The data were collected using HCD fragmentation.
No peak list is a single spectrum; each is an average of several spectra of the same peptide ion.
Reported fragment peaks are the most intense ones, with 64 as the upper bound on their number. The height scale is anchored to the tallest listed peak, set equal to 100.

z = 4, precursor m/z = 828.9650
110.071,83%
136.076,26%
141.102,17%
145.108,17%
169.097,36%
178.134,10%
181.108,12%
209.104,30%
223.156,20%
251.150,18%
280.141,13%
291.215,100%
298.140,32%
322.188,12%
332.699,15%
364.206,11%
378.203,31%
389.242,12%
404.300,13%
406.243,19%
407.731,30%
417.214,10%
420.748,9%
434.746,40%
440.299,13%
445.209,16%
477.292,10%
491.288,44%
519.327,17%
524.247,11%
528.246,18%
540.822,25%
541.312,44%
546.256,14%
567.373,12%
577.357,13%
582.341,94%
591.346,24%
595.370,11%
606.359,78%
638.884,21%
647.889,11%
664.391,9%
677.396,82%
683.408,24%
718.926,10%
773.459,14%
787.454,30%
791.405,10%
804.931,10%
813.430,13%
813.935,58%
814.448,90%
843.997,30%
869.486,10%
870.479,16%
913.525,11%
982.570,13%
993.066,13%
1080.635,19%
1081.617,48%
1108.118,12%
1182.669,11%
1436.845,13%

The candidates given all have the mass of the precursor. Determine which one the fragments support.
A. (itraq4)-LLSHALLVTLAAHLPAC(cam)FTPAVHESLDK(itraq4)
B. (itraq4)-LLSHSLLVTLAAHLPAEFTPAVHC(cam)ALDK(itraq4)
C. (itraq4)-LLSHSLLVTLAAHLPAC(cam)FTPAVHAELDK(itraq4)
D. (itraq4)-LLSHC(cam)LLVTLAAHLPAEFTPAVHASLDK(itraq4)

It's D: (itraq4)-LLSHC(cam)LLVTLAAHLPAEFTPAVHASLDK(itraq4).

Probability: 99%
Labelled peaks: Imm-H (110.071) | int PA-28 (141.102) | whole tag (145.108) | int PA (169.097) | int AH-28 (181.108) | int AH (209.104) | int HL-28 (223.156) | int HL (251.150) | int AAH (280.141) | y1 (291.215) | int PAE (298.140) | int AHL (322.188) | b5^2+ (378.203) | y2 (406.243) | y6^2+ (407.731) | int FTPA (417.214) | b6^2+ (434.746) | b3-18 (440.299) | int PAEF (445.209) | b7^2+ (491.288) | y3 (519.327) | b8^2+ (540.822) | y9^2+ (541.312) | int PAEFT (546.256) | a4 (567.373) | b4-18 (577.357) | b9-18^2+ (582.341) | b9^2+ (591.346) | b4 (595.370) | y4 (606.359) | b10-18^2+ (638.884) | b10^2+ (647.889) | y5 (677.396) | b11^2+ (683.408) | b12^2+ (718.926) | b13^2+ (787.454) | y14-18^2+ (804.931) | y14^2+ (813.935) | y6 (814.448) | b14^2+ (843.997) | y15^2+ (870.479) | y7 (913.525) | b8 (1080.635) | y9 (1081.617) | y10 (1182.669) | b12 (1436.845)